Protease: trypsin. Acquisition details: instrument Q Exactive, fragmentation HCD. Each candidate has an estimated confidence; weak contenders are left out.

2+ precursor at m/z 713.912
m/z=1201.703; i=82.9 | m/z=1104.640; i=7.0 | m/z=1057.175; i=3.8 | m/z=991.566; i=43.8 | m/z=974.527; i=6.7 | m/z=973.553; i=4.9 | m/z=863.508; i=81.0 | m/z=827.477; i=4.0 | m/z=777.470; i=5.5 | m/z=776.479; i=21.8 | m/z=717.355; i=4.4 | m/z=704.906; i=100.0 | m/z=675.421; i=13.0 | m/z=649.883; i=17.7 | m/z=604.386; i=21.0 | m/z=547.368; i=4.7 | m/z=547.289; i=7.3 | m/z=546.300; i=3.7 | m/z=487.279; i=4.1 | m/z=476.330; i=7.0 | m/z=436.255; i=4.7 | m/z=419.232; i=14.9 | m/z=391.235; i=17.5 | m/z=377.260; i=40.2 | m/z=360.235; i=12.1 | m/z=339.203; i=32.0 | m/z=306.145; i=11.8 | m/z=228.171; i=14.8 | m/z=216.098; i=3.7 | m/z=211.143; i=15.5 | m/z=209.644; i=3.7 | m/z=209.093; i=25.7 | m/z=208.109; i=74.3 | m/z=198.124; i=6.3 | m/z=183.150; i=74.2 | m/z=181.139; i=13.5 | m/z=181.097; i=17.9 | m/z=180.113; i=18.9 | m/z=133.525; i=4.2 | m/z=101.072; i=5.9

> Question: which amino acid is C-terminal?
Arginine [R].

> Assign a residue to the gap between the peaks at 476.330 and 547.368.
The gap amounts to 71.038; the matching residue is alanine (A) at residue mass 71.037.

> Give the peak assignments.
mz,ion
181.139,y1 +R(+6.02)
377.260,y3 +PV
476.330,y4 +V
547.368,y5 +A
604.386,y6 +G
675.421,y7 +A
776.479,y8 +T
863.508,y9 +S
991.566,y10 +Q
1104.640,y11 +I
1201.703,y12 +P
649.883,y13++ +P
436.255,b4
360.235,y3-NH3
973.553,y10-H2O
974.527,y10-NH3
487.279,y10-H2O++
208.109,b2-H2O
209.093,b2-NH3
306.145,b3-NH3
419.232,b4-NH3
546.300,b5-H2O
547.289,b5-NH3
101.072,a1
198.124,a2
704.906,p-H2O++
183.150,PI-CO internal
211.143,PI internal
216.098,QS internal
339.203,PIQ internal

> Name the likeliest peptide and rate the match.
#1 QPPIQSTAGAVPVR(+6.02)	very high, 99%

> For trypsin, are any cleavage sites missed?
No missed cleavages.

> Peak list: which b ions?
b4.